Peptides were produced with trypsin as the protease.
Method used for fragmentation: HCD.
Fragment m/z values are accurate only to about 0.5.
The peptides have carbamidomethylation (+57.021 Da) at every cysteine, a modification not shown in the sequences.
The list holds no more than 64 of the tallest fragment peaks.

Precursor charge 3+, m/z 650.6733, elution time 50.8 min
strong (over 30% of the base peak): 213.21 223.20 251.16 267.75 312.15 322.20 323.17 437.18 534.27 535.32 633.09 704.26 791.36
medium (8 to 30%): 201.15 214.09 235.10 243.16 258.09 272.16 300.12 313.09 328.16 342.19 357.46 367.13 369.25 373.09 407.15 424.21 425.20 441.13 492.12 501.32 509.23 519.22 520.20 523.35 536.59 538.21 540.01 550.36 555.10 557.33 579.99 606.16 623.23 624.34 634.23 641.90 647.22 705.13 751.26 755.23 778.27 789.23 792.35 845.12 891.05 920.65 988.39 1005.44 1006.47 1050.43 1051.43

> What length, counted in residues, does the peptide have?
19 amino acid residues.

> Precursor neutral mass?
M = (m/z − 1.00728) × 3 = 1948.998 Da.

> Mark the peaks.
213.21 is b2; 267.75 is y4 2+; 312.15 is b3; 322.20 is y2; 425.20 is b4; 437.18 is y3; 534.27 is y4; 535.32 is y4 isotope; 647.22 is y5; 704.26 is y6; 705.13 is y6 isotope; 791.36 is y7; 792.35 is y7 isotope

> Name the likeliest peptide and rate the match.
IVVLTGAGMSTESGIPDFR (confident)